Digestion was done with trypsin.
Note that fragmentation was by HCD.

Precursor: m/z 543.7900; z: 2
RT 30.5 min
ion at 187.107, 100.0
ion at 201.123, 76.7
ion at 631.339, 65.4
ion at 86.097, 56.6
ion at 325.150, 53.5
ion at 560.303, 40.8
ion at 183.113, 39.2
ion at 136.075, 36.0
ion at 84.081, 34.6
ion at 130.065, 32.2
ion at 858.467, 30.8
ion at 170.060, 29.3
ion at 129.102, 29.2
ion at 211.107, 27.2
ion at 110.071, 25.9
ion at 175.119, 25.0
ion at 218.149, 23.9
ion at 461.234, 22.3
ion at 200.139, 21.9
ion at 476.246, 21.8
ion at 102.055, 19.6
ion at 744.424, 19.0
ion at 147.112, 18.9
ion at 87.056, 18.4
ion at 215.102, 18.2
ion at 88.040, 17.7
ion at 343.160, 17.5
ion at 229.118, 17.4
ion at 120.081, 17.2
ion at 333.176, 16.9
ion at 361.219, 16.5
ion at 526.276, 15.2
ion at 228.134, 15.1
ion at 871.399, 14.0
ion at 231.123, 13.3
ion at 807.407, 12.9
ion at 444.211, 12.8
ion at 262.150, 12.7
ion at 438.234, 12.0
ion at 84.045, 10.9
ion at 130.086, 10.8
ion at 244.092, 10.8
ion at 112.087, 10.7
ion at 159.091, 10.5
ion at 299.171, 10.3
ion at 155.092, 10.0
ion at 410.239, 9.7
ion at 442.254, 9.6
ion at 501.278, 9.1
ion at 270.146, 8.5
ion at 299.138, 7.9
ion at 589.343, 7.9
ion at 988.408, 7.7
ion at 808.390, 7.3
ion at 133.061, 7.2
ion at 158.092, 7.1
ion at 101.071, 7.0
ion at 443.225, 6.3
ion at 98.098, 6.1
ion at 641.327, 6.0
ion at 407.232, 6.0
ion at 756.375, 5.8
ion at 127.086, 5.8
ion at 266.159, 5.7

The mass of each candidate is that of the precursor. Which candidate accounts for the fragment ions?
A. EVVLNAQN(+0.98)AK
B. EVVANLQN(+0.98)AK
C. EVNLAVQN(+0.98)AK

Answer: C
Matched b and y ions by option: 6 for A, 6 for B and 10 for C.

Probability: 0.90
Peak assignments: Imm-E-H2O 84.045; Imm-K-NH3 84.081; Imm-L/I 86.097; Imm-N 87.056; Imm-Q 101.071; a1 102.055; y1-H2O 129.102; y1-NH3 130.086; y1 147.112; y2-H2O 200.139; a2 201.123; b2-H2O 211.107; y2 218.149; internal NL 228.134; b2 229.118; internal QN(+0.98) 244.092; internal NLA 299.171; b3-H2O 325.150; y3 333.176; b3 343.160; b4-H2O 438.234; y4-H2O 443.225; y4-NH3 444.211; y4 461.234; y5 560.303; y6 631.339; y7 744.424; y8 858.467